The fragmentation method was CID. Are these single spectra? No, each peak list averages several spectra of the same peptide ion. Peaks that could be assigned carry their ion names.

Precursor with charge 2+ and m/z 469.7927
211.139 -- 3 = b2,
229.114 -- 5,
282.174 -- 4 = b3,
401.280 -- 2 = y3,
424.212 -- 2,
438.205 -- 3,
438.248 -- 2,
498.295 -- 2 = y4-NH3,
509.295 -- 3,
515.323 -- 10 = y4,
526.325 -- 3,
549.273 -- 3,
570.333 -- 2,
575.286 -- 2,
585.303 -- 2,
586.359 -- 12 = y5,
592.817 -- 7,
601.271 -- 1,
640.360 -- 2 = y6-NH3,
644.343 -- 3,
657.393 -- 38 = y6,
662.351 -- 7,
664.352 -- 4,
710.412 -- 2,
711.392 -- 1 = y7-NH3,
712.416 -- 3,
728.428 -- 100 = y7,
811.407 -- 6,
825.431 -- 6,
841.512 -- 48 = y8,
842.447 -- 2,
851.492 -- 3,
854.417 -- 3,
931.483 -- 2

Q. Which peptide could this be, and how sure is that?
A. PLAAANLIR
Probability: 0.99
Also possible: n/a

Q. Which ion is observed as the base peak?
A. Assignment for m/z 728.428: y7, i.e. the last 7 residues (AAANLIR), charge 1+.